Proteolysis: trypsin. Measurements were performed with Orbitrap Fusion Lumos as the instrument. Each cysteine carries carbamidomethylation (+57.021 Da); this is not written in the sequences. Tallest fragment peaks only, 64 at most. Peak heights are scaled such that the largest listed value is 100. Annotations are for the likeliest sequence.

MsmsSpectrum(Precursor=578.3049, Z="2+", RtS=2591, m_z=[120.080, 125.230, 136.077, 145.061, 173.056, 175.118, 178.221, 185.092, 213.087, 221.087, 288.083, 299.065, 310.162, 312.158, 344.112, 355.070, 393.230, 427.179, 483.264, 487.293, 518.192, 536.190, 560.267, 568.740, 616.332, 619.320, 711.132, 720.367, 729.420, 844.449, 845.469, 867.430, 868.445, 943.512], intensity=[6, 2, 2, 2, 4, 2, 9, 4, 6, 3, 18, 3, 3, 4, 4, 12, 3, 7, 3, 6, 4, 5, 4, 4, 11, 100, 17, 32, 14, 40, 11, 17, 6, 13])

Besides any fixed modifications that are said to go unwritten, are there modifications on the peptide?
None to report.

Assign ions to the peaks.
y1 = 175.12, y4 = 487.29, y5 = 616.33, y6 = 729.42, y7 = 844.45, y8 = 943.51, b2 = 213.09, b3 = 312.16, b4 = 427.18, a2 = 185.09

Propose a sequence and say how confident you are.
DPVDLEALQR
Confidence: secure
Other possibilities: none in contention

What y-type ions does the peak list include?
y1, y4, y5, y6, y7 and y8.

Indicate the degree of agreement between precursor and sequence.
The error is +1.8 ppm relative to the theoretical m/z of 578.3039.